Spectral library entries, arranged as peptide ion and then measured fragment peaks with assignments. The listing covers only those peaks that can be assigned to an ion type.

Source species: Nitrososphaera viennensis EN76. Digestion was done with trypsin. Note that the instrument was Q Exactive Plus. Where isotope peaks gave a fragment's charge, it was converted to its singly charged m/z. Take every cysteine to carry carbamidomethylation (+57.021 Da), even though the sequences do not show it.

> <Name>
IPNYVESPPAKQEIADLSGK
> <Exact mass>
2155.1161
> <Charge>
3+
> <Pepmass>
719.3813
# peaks
picco 183.149 int. 14 a2
picco 184.108 int. 5 int(PN-CO)
picco 186.123 int. 4 y2-H2O
picco 204.135 int. 16 y2
picco 211.145 int. 8 b2
picco 212.103 int. 43 int(PN)
picco 235.144 int. 5 int(YV-CO)
picco 250.118 int. 12 int(NY-CO)
picco 263.139 int. 2 int(YV)
picco 278.113 int. 10 int(NY)
picco 291.166 int. 22 y3
picco 297.193 int. 4 a3
picco 316.151 int. 4 int(VES)
picco 325.186 int. 7 b3
picco 353.181 int. 2 int(SPPA)
picco 375.167 int. 39 int(PNY)
picco 377.182 int. 7 int(NYV)
picco 394.244 int. 14 int(PPAK)
picco 404.251 int. 32 y4
picco 460.258 int. 8 a4
picco 471.748 int. 2 y9-H2O 2+
picco 474.234 int. 10 int(PNYV)
picco 488.249 int. 6 b4
picco 519.277 int. 9 y5
picco 544.799 int. 4 y10 2+
picco 587.319 int. 2 b5
picco 590.313 int. 18 y6
picco 603.278 int. 11 int(PNYVE)
picco 703.397 int. 15 y7
picco 716.357 int. 7 b6
picco 785.404 int. 18 y15 2+
picco 803.393 int. 9 b7
picco 832.438 int. 18 y8
picco 943.474 int. 8 y9-NH3
picco 960.501 int. 19 y9
picco 1068.542 int. 3 b10
picco 1088.594 int. 9 y10
picco 1159.628 int. 3 y11
picco 1256.685 int. 17 y12
picco 1353.738 int. 100 y13
picco 1440.768 int. 28 y14
picco 1551.798 int. 15 y15-H2O
picco 1569.805 int. 3 y15
picco 1668.885 int. 37 y16
picco 1831.945 int. 26 y17
picco 1945.989 int. 34 y18
picco 2043.041 int. 45 y19
Probability correct: 0.99